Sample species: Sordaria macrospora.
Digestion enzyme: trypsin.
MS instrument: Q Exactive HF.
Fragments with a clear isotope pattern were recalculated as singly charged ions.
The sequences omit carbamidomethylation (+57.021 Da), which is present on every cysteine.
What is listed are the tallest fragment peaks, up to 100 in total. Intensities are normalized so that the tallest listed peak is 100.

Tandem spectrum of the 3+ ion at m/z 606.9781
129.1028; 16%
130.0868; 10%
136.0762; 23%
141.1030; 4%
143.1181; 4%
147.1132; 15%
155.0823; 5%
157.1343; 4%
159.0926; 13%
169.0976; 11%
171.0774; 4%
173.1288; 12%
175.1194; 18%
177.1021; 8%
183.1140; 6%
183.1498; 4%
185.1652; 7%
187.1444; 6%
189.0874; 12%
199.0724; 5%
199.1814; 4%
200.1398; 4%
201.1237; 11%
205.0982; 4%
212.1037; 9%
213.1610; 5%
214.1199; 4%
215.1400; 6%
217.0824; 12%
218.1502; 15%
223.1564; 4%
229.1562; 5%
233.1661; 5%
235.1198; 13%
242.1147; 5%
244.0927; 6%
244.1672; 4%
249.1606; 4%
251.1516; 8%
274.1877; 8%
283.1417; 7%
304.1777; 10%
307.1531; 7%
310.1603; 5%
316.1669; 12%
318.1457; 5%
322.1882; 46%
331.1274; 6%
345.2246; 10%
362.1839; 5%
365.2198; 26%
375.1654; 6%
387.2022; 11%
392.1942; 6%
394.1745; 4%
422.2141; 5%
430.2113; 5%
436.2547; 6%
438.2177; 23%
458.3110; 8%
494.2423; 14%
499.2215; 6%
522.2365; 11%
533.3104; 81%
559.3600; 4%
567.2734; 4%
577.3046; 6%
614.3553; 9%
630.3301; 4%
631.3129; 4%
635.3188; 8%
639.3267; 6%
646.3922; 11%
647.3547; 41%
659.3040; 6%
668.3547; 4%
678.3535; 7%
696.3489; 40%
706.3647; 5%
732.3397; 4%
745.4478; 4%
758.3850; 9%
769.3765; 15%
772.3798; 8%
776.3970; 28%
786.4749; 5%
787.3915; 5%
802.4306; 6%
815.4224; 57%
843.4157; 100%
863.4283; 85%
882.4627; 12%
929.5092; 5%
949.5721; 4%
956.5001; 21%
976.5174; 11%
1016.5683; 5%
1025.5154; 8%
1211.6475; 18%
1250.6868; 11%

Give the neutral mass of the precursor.
Using (m/z − 1.00728) × 3, the mass is 1817.912 Da.

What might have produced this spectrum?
{"ALHPGYGFLSENPAFAK": 0.99}

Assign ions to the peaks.
147.1132: y1; 218.1502: y2; 365.2198: y3; 183.1140: y3++; 436.2547: y4; 533.3104: y5; 647.3547: y6; 776.3970: y7; 863.4283: y8; 976.5174: y9; 322.1882: b3; 639.3267: b6; 696.3489: b7; 843.4157: b8; 422.2141: b8++; 956.5001: b9; 129.1028: y1-H2O; 130.0868: y1-NH3; 200.1398: y2-H2O; 201.1237: y2-NH3; 630.3301: y6-NH3; 758.3850: y7-H2O; 304.1777: b3-H2O; 1025.5154: b10-H2O; 157.1343: a2; 668.3547: a7; 815.4224: a8; 141.1030: internal PA-CO; 155.0823: internal PG; 169.0976: internal PA; 177.1021: internal GF-CO; 189.0874: internal SE-CO; 199.0724: internal SE-H2O; 205.0982: internal GF; 212.1037: internal NP; 217.0824: internal SE; 223.1564: internal LH-CO; 235.1198: internal HP; 244.0927: internal EN; 251.1516: internal LH; 283.1417: internal NPA; 316.1669: internal PAF; 318.1457: internal PGY; 331.1274: internal SEN; 375.1654: internal PGYG; 387.2022: internal PAFA; 430.2113: internal NPAF; 522.2365: internal PGYGF; 635.3188: internal PGYGFL; 136.0762: immonium Y

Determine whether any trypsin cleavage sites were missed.
None were missed.

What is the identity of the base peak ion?
m/z 843.4157 = b8; the first 8 residues (ALHPGYGF), charge 1+.